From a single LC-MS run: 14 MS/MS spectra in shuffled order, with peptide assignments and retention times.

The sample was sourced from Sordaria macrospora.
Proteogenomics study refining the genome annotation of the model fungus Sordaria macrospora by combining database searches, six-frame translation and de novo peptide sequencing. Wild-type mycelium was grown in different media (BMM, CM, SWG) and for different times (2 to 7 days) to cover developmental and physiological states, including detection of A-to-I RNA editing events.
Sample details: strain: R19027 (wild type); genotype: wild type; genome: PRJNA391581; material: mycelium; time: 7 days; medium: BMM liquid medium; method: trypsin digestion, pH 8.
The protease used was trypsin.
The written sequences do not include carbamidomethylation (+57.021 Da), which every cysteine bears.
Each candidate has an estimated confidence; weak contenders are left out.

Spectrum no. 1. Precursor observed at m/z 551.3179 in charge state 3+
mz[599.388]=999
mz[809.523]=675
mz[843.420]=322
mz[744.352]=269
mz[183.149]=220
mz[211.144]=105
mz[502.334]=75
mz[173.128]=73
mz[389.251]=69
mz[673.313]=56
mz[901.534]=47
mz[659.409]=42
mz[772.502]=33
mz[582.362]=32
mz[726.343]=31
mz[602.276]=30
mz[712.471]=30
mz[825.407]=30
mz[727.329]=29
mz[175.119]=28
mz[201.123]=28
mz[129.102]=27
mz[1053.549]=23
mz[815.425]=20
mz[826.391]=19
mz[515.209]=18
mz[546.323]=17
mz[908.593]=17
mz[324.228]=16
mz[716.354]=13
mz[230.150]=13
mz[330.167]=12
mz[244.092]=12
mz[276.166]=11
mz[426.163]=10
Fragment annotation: 599.388: y5; 809.523: y7; 843.420: b8; 744.352: b7; 183.149: int PI-CO; 211.144: int PI; 502.334: y4; 389.251: y3; 673.313: b6; 582.362: y5-NH3; 726.343: b7-H2O; 602.276: b5; 712.471: y6; 825.407: b8-H2O; 727.329: b7-NH3; 175.119: y1; 1053.549: b10; 815.425: a8; 826.391: b8-NH3; 908.593: y8; 324.228: int IPL; 716.354: a7; 230.150: b2; 244.092: int EN; 276.166: y2
Possible peptides:
1. TKENEAAVPIPLITR [very strong, 99%]
Another precursor seems to contribute: SLEILQTAVK (2+), giving 201.123: b2; 330.167: b3; 546.323: y5; 659.409: y6; 901.534: y8
Eluted at 52.9 min

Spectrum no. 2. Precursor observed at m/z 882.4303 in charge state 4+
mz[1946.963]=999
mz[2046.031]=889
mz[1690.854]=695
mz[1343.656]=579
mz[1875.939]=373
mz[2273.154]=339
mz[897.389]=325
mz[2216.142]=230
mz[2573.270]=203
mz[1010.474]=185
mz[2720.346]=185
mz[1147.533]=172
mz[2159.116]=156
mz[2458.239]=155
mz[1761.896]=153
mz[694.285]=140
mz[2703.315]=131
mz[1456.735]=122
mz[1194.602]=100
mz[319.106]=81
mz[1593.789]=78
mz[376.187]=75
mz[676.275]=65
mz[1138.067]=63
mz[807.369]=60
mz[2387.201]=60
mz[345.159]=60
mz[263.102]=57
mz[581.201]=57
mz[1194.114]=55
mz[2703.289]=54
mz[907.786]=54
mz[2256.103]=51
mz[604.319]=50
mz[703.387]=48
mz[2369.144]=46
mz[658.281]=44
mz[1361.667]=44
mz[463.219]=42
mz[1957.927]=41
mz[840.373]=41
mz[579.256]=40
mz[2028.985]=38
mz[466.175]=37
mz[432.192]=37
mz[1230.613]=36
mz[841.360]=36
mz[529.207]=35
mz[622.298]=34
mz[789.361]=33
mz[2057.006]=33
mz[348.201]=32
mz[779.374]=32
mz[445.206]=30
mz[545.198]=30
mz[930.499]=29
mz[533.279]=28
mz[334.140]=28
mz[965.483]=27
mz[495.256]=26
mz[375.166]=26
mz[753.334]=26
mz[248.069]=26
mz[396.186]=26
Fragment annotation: 1946.963: y18; 2046.031: y19; 1690.854: y15; 1343.656: y12; 1875.939: y17; 2273.154: y22; 897.389: y8; 2216.142: y21; 2573.270: y25; 1010.474: y9; 2720.346: y26; 1147.533: y10; 2159.116: y20; 2458.239: y24; 1761.896: y16; 694.285: b6; 2703.315: y26-NH3; 1456.735: y13; 319.106: int SCA; 1593.789: y14; 376.187: b3; 676.275: b6-H2O; 807.369: b7; 2387.201: y23; 345.159: int CAI; 263.102: int DF; 1194.114: y23++; 463.219: b4; 840.373: y7; 2028.985: y19-NH3; 466.175: int FSCA; 432.192: int SCAI; 622.298: y5; 789.361: b7-H2O; 348.201: int PHL; 779.374: a7; 445.206: b4-H2O; 334.140: int FDA; 965.483: y18-NH3++; 753.334: y6; 248.069: int SC
Possible peptides:
1. LDFSCAIFDANGGLVANAPHLPVHLGSMSTCVR [very strong, 99%]
Eluted at 85.9 min

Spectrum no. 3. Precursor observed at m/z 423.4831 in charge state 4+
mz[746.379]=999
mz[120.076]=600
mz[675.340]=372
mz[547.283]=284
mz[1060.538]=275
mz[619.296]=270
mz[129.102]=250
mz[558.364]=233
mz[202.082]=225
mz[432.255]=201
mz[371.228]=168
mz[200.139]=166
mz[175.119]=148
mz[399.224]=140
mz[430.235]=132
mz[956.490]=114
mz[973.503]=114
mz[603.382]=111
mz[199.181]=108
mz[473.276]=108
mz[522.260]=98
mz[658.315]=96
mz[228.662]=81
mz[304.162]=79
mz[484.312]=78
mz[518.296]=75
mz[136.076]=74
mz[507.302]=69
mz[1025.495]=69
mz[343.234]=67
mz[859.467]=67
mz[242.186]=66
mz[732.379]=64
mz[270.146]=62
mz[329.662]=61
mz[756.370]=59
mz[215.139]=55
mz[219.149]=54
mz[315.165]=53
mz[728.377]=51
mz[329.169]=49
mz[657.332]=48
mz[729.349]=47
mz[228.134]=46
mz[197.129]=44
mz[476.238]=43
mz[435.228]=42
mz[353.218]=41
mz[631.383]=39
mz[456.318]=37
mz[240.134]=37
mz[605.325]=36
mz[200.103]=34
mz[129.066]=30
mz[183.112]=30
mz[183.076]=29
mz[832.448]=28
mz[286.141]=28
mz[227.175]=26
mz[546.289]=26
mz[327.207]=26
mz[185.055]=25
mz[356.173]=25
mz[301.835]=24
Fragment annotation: 746.379: y6; 675.340: y5; 547.283: y4; 1060.538: y9; 202.082: int SN; 432.255: y3; 371.228: b3; 200.139: int NI-CO; 175.119: y1; 430.235: y7++; 956.490: y8-NH3; 973.503: y8; 603.382: a5; 473.276: b8++; 522.260: y9-NH3++; 658.315: y5-NH3; 304.162: y2; 484.312: b4; 518.296: int KEIF; 343.234: a3; 859.467: y7; 242.186: b2; 329.662: y5-NH3++; 315.165: int SNI; 329.169: y5-H2O++; 657.332: y5-H2O; 729.349: y6-NH3; 228.134: int NI; 353.218: b3-H2O; 631.383: b5; 456.318: a4; 200.103: int AQ; 832.448: b7
Possible peptides:
1. LKEIFSNIAQDKER [very strong, 99%]
Eluted at 29.2 min

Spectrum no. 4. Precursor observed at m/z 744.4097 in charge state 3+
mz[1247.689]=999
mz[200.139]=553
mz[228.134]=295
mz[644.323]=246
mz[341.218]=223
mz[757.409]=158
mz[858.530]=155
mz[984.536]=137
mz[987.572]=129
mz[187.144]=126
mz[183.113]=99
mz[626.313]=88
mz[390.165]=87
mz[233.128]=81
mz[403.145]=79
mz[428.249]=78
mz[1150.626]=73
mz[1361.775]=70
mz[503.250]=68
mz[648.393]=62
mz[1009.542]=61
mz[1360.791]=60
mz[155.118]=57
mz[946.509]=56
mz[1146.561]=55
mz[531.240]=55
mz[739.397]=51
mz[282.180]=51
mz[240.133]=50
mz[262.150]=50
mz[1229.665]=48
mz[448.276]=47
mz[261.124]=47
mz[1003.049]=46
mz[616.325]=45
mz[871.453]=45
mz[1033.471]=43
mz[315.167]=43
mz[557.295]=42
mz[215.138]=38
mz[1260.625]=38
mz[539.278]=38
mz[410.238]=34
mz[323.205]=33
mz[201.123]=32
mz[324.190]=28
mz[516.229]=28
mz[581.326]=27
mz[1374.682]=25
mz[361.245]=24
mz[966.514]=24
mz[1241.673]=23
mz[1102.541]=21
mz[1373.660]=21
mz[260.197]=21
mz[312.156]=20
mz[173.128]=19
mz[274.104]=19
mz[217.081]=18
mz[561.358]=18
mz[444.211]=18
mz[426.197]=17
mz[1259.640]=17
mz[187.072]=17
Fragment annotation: 1247.689: y11; 200.139: a2; 228.134: b2; 341.218: b3; 858.530: y8; 984.536: b9; 987.572: y9; 187.144: int TL-CO; 183.113: int LS-H2O; 390.165: int PYE; 233.128: int PY-CO; 403.145: int SEGE; 428.249: b4; 1150.626: y10; 503.250: int IPYE; 648.393: y6; 448.276: y4; 261.124: int PY; 871.453: b8; 315.167: int GEK; 557.295: b5; 215.138: int TL; 539.278: b5-H2O; 410.238: b4-H2O; 323.205: b3-H2O; 201.123: int LS; 324.190: b3-NH3; 361.245: y3; 260.197: y2; 173.128: int LS-CO; 274.104: int SEG; 217.081: int SE; 561.358: y5; 444.211: int EGEK; 187.072: int EG
Possible peptides:
1. NLLSEGEKIPYELPSLSTLK [very strong, 99%]
Eluted at 76.0 min

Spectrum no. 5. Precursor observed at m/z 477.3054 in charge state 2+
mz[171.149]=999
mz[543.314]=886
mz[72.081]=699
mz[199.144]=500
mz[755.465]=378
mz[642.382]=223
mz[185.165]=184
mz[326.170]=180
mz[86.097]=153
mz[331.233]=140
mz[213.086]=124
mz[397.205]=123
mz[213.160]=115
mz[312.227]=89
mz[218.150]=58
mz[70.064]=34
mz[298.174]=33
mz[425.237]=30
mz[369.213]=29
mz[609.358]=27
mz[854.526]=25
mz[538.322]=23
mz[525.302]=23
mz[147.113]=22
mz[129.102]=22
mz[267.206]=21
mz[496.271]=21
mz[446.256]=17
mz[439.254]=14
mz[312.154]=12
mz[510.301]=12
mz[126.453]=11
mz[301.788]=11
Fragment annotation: 171.149: a2; 543.314: y5; 72.081: immonium V; 199.144: b2; 755.465: y7; 642.382: y6; 185.165: int VI-CO; 326.170: int PDI; 86.097: immonium L/I; 331.233: y3; 213.086: int PD; 397.205: int PDIA; 213.160: int VI; 312.227: b3; 218.150: y2; 70.064: immonium P; 425.237: int IVPD; 854.526: y8; 525.302: y5-H2O; 147.113: y1; 129.102: y1-H2O; 446.256: y4; 312.154: int VPD
Possible peptides:
1. VVIVPDIAK [very strong, 99%]
Eluted at 48.4 min

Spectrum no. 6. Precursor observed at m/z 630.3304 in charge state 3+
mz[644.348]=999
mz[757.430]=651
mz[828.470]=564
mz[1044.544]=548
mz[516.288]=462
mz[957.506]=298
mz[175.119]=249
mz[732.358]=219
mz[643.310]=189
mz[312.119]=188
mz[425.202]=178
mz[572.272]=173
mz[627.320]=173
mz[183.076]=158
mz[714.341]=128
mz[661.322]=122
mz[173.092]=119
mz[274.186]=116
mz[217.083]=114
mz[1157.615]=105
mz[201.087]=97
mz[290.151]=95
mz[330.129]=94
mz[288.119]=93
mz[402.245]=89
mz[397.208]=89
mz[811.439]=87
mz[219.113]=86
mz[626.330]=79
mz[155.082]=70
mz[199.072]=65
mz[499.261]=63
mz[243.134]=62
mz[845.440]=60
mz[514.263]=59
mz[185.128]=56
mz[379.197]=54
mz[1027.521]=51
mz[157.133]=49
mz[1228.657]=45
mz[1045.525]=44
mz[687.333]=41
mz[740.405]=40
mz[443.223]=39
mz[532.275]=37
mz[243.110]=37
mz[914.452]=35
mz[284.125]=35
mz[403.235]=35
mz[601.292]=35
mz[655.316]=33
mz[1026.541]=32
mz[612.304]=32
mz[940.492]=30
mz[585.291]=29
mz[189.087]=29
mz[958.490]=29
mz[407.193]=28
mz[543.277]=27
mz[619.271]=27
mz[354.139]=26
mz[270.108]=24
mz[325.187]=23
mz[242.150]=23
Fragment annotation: 644.348: y5; 757.430: y6; 828.470: y7; 1044.544: y9; 516.288: y4; 957.506: y8; 175.119: y1; 732.358: b7; 643.310: b6-H2O; 312.119: b3-H2O; 425.202: b4-H2O; 572.272: b5-H2O; 627.320: y5-NH3; 183.076: b2-H2O; 714.341: b7-H2O; 661.322: b6; 173.092: a2; 274.186: y2; 217.083: int SE; 1157.615: y10; 201.087: b2; 290.151: int FAA; 330.129: b3; 288.119: int SEA; 402.245: y3; 811.439: y7-NH3; 219.113: int FA; 199.072: int SE-H2O; 499.261: y4-NH3; 243.134: int EL; 845.440: b8; 514.263: y9-NH3++; 185.128: int AL; 1027.521: y9-NH3; 157.133: int AL-CO; 1228.657: y11; 740.405: y6-NH3; 243.110: int QN; 914.452: b9-H2O; 403.235: int LFAA; 1026.541: y9-H2O; 940.492: y8-NH3; 189.087: int SE-CO; 270.108: int SEA-H2O; 242.150: int LQ
Possible peptides:
1. EAELFAALSEALQNQVR [very strong, 99%]
Eluted at 98.3 min

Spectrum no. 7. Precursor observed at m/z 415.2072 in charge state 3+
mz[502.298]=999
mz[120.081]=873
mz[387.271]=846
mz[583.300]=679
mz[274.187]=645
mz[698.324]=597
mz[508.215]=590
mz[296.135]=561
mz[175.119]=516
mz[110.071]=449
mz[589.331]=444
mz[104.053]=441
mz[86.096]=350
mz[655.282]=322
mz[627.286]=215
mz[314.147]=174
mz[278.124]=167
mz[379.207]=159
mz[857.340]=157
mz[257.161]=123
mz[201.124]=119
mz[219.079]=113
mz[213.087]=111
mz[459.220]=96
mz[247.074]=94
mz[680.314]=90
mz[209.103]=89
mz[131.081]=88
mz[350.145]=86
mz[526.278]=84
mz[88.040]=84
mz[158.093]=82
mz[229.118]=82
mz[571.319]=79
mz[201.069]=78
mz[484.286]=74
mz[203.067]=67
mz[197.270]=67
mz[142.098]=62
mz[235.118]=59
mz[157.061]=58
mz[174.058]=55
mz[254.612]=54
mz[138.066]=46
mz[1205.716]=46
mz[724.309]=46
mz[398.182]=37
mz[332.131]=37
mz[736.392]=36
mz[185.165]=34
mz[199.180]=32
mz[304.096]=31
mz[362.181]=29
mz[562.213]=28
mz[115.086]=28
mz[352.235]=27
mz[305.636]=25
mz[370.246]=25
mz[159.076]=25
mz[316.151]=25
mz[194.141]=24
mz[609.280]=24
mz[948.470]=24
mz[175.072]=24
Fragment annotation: 502.298: y4; 120.081: immonium F; 387.271: y3; 274.187: y2; 508.215: b5; 296.135: b3; 175.119: y1; 110.071: immonium H; 589.331: y5; 86.096: immonium L/I; 655.282: b6; 627.286: a6; 278.124: b3-H2O; 857.340: b8; 257.161: y2-NH3; 201.124: int DL-CO; 213.087: int PD; 209.103: int AH; 131.081: a2; 350.145: int HPD; 88.040: immonium D; 158.093: y1-NH3; 229.118: int DL; 571.319: y5-H2O; 484.286: y4-H2O; 203.067: int SD; 235.118: int HP; 254.612: b5++; 724.309: b7-H2O; 736.392: y6; 562.213: int PDFSD; 370.246: y3-NH3; 159.076: b2; 316.151: int SDL; 194.141: y3++; 948.470: y8; 175.072: int SD-CO
Possible peptides:
1. SAHPDFSDLVR [very strong, 99%]
Eluted at 38.5 min

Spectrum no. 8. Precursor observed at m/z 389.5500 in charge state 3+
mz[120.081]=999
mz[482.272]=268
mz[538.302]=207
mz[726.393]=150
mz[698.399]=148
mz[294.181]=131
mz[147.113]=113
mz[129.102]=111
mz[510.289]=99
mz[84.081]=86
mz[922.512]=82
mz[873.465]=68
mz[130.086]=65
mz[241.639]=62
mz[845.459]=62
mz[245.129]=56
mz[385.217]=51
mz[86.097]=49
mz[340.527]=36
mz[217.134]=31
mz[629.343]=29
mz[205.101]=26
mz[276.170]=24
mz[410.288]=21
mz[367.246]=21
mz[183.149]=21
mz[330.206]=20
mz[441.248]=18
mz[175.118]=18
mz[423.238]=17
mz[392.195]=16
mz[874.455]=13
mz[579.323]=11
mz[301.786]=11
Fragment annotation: 120.081: immonium F; 482.272: int PIRD; 538.302: y4; 726.393: b6; 698.399: a6; 294.181: y2; 147.113: y1; 129.102: y1-H2O; 510.289: y8++; 84.081: immonium K-NH3; 922.512: y7; 873.465: b7; 130.086: y1-NH3; 245.129: b2; 385.217: int IRD; 86.097: immonium L/I; 340.527: y8+++; 217.134: a2; 629.343: b5; 276.170: y2-H2O; 367.246: int PIR; 441.248: y3; 423.238: y3-H2O; 392.195: int PFF; 579.323: int PIRDP
Possible peptides:
1. FPIRDPFFK [very strong, 99%]
Eluted at 54.0 min

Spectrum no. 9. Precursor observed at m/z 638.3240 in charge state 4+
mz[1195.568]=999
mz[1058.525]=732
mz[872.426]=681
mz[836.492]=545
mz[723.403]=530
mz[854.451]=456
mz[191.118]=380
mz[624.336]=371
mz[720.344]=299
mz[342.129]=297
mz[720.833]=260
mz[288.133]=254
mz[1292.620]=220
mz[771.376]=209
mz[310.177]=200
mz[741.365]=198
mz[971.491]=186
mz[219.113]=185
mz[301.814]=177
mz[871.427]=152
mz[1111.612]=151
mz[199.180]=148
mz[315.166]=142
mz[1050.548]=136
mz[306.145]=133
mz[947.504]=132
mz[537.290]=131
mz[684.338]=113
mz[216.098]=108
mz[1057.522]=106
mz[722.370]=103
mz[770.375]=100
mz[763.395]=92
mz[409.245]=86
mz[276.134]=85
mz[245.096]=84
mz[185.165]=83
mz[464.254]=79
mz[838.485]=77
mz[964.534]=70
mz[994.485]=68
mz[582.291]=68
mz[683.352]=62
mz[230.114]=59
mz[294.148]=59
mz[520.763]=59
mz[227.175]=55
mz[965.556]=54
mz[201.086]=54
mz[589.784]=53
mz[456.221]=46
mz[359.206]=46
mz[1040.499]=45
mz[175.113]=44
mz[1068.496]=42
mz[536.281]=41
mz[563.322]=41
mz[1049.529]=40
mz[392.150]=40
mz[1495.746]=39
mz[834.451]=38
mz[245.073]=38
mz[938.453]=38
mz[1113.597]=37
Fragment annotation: 1195.568: b10; 836.492: y7; 723.403: y6; 854.451: b7; 191.118: int FA-CO; 624.336: y5; 720.344: b12++; 342.129: int PED; 1292.620: b11; 310.177: y2; 741.365: b6; 219.113: int FA; 1111.612: y9; 315.166: int VSQ; 947.504: y8-NH3; 216.098: int SQ; 409.245: y3; 276.134: int FQ; 245.096: int PM[+15.9949]; 964.534: y8; 294.148: b5-NH3++; 589.784: b10-NH3++
Possible peptides:
1. KFAQEHLPEDPM[+15.9949]FQLVSQVYK [very strong, 99%]
Eluted at 61.8 min

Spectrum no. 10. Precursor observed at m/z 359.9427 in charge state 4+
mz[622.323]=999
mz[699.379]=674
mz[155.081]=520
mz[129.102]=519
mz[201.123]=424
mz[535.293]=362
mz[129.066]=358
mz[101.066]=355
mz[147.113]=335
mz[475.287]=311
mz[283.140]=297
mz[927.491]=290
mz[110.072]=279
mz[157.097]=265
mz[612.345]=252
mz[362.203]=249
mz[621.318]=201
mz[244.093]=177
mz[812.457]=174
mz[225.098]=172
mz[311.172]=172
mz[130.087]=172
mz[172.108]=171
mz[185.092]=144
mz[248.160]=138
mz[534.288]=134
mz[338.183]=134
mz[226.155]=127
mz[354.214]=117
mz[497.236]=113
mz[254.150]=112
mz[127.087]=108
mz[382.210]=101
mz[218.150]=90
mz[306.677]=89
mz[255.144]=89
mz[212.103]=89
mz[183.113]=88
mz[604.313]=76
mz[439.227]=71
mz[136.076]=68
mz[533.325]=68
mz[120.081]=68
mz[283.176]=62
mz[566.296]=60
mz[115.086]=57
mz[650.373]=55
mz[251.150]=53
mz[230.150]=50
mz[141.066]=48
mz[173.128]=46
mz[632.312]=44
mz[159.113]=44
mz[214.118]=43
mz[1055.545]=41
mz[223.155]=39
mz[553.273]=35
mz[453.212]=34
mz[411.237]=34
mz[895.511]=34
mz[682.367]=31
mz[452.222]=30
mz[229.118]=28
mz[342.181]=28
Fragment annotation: 699.379: y6; 129.102: y1-H2O; 129.066: b2; 147.113: y1; 475.287: y4; 283.140: b4; 927.491: y8; 110.072: immonium H; 612.345: y5; 362.203: y3; 244.093: int GAD; 812.457: y7; 311.172: int PGVG; 130.087: y1-NH3; 248.160: y2; 338.183: int LSH; 354.214: a5; 497.236: int PGVGAD; 254.150: int PGV; 382.210: b5; 306.677: y5++; 255.144: a4; 439.227: b6; 230.150: y2-H2O; 214.118: int GVG; 1055.545: y10; 453.212: int DLSH; 411.237: a6; 452.222: int SHIN
Possible peptides:
1. GAPGVGADLSHINTK [very strong, 99%]
Eluted at 29.5 min

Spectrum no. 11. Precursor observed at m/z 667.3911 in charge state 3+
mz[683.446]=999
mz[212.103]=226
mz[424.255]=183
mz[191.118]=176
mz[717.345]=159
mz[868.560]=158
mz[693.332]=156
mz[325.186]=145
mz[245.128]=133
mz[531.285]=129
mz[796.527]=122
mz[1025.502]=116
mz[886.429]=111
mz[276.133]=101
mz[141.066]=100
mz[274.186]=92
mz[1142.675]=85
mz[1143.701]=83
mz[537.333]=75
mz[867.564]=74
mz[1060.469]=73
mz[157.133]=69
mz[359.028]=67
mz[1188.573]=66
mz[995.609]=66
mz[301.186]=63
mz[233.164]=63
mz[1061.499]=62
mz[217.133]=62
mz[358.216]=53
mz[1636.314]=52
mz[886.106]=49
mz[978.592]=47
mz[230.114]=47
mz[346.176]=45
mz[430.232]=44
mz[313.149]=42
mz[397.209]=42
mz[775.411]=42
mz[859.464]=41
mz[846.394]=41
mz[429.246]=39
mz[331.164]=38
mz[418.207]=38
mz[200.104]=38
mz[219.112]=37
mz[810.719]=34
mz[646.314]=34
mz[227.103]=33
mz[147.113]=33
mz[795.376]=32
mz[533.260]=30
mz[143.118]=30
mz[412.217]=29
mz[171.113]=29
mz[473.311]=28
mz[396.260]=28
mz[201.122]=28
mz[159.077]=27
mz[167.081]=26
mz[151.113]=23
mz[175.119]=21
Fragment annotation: 683.446: y6; 212.103: b3-H2O; 424.255: int PLNV; 325.186: int PLN; 796.527: y7; 141.066: b2-H2O; 1142.675: y10; 867.564: y8; 995.609: y9; 978.592: y9-NH3; 230.114: b3; 346.176: int TPF; 430.232: b5; 429.246: int PFLA; 418.207: int AFQA; 147.113: y1; 412.217: b5-H2O; 473.311: y4; 159.077: b2
Possible peptides:
1. GTAVTPFLAFQAIPLNVLK [very strong, 98%]
Eluted at 108.8 min

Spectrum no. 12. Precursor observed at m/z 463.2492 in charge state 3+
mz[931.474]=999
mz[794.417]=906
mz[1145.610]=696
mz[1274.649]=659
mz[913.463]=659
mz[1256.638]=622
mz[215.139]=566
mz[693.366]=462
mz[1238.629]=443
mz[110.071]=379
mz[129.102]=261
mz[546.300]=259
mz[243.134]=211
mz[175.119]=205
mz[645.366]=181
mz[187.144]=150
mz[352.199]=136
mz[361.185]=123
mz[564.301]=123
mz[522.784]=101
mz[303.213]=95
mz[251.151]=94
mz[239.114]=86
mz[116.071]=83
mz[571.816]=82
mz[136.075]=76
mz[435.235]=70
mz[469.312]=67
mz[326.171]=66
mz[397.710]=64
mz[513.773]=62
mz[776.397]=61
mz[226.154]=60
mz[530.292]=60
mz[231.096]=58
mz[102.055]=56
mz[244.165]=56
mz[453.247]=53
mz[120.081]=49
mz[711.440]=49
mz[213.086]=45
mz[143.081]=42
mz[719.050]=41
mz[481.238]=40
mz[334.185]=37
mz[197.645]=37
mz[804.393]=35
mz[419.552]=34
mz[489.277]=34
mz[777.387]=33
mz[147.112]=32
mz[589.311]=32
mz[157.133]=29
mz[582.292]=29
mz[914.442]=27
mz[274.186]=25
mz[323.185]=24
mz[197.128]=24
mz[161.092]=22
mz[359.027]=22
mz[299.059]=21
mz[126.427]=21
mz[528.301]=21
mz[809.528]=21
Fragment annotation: 931.474: y8; 794.417: y7; 1145.610: y10; 1274.649: y11; 913.463: y8-H2O; 1256.638: y11-H2O; 215.139: a2; 693.366: y6; 110.071: immonium H; 546.300: y5; 243.134: b2; 175.119: y1; 352.199: int TLH; 361.185: y3; 564.301: y10-H2O++; 522.784: y9++; 251.151: int LH; 239.114: int HT; 326.171: b3-H2O; 397.710: y7++; 513.773: y9-H2O++; 776.397: y7-H2O; 231.096: int ET; 102.055: immonium E; 453.247: int TLHT; 120.081: immonium F; 213.086: int ET-H2O; 481.238: int ETLH; 334.185: int TLH-H2O; 489.277: y4; 777.387: y7-NH3; 914.442: y8-NH3
Possible peptides:
1. IETLHTFGKGER [very strong, 99%]
Eluted at 12.2 min

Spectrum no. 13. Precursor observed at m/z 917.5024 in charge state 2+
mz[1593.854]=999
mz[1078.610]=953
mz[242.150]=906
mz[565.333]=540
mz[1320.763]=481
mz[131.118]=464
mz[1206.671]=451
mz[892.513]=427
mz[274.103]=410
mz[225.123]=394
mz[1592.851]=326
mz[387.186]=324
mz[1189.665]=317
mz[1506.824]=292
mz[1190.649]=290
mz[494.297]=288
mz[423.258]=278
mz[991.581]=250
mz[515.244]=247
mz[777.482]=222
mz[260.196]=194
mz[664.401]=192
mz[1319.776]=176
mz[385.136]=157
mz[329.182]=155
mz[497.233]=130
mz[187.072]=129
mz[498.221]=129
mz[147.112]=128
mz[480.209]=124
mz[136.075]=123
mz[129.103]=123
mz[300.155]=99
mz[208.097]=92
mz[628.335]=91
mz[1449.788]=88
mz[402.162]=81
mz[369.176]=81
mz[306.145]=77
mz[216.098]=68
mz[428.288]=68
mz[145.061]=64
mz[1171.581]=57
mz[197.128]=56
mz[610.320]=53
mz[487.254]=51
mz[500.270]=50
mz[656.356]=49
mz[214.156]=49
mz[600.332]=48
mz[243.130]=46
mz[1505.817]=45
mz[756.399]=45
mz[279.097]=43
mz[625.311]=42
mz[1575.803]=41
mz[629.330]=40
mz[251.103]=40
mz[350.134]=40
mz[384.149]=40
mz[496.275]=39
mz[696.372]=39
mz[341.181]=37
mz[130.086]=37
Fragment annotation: 1078.610: y10; 242.150: b2; 565.333: y5; 1206.671: y11; 892.513: y8; 274.103: int SGE; 225.123: b2-NH3; 1592.851: y15; 387.186: int SGEL; 494.297: y4; 423.258: y3; 991.581: y9; 515.244: b5; 777.482: y7; 260.196: y2; 664.401: y6; 329.182: b3; 497.233: b5-H2O; 187.072: int GE; 498.221: b5-NH3; 147.112: y1; 136.075: immonium Y; 129.103: y1-H2O; 300.155: int GEL; 628.335: b6; 402.162: int QSGE; 369.176: b4-NH3; 306.145: int AAY; 216.098: int QS; 145.061: int SG; 610.320: b6-H2O; 487.254: a5; 214.156: a2; 600.332: a6; 1505.817: y14; 130.086: y1-NH3
Possible peptides:
1. LQSGELQSVDLVAAYLK [very strong, 99%]
Eluted at 82.0 min

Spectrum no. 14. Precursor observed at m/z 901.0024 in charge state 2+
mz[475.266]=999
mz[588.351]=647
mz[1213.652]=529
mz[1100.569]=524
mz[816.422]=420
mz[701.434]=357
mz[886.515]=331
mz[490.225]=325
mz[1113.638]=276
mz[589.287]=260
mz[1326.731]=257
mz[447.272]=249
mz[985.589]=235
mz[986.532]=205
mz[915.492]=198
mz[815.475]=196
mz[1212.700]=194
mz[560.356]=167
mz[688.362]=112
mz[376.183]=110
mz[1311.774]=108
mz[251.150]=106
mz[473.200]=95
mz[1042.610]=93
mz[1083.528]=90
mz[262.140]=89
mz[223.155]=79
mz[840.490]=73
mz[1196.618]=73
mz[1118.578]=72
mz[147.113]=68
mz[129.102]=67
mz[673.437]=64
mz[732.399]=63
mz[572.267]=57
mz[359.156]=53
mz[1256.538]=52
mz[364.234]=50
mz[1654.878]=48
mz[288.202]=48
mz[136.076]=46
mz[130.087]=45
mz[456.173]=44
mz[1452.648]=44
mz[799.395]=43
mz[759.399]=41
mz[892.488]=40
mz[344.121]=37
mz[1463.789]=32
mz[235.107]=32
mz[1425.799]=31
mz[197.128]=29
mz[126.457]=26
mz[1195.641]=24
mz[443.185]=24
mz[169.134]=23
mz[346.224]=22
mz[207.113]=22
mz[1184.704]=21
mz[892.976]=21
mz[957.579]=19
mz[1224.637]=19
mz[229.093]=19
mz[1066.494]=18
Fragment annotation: 475.266: b4; 588.351: b5; 1213.652: y12; 1100.569: y11; 816.422: y8; 701.434: b6; 886.515: b8; 490.225: y4; 1113.638: b11; 589.287: y5; 1326.731: y13; 447.272: a4; 985.589: b9; 986.532: y10; 915.492: y9; 815.475: b7; 1212.700: b12; 560.356: a5; 688.362: y6; 376.183: y3; 1311.774: b13; 251.150: int IH; 473.200: y4-NH3; 1042.610: b10; 1083.528: y11-NH3; 262.140: y2; 223.155: int IH-CO; 1196.618: y12-NH3; 147.113: y1; 129.102: y1-H2O; 673.437: a6; 732.399: y14++; 572.267: y5-NH3; 359.156: y3-NH3; 364.234: int IIH; 1654.878: b16; 130.087: y1-NH3; 799.395: y8-NH3; 759.399: y7; 892.488: precursor-NH3++; 344.121: int NND; 1463.789: y14; 1425.799: b14; 197.128: a2; 1195.641: y12-H2O; 443.185: int VNND; 207.113: b2-H2O; 229.093: int NN
Possible peptides:
1. [-17.0265]-QIIHLINAVGAVVNNDK [very strong, 99%]
Eluted at 89.1 min